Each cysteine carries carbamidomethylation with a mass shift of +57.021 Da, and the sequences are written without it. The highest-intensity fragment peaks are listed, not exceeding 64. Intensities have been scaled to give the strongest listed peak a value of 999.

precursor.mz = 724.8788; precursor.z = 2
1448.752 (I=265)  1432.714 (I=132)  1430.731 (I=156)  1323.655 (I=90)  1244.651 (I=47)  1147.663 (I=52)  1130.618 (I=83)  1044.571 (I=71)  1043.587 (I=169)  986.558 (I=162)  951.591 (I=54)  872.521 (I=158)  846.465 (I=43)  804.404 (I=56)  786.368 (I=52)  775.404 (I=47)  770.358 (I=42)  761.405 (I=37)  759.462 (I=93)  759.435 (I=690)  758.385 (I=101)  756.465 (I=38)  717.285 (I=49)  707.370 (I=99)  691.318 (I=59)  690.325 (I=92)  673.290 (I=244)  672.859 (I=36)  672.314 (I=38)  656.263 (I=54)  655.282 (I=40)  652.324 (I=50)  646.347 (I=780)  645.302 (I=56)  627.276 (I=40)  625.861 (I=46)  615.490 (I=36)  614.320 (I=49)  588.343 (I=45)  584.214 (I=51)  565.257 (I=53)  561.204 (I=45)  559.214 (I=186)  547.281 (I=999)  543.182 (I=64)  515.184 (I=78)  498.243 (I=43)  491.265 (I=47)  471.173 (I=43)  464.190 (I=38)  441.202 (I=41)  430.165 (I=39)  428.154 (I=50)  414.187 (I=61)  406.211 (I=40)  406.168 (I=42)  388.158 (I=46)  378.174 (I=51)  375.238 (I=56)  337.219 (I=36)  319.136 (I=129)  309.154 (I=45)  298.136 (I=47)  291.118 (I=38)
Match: GFNSGNLLVGDISR - 0.99
Monoisotopic mass: 1447.7419 Da; Intensity explained: 61%; Bond coverage: 9 of 13; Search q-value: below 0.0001; Species: Caulobacter vibrioides; Precursor neutral mass: 1447.743 Da; Residues whose order the peaks leave open: G1-F2, G10-D11, I12-R14
Peak identities: 375.24 -> y3, 547.28 -> y5, 646.35 -> y6, 759.44 -> y7, 872.52 -> y8, 986.56 -> y9, 1043.59 -> y10, 1130.62 -> y11, 1244.65 -> y12, 319.14 -> b3, 406.17 -> b4, 690.33 -> b7, 614.32 -> y12-NH3²⁺, 388.16 -> b4-H2O, 672.31 -> b7-H2O, 673.29 -> b7-NH3, 786.37 -> b8-NH3, 378.17 -> a4, 1448.75 -> parent

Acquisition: This one is from Caulobacter vibrioides NA1000. Sample details: strain: NA1000; medium: PYE. Proteins were digested with trypsin. The measurements were made on timsTOF Pro.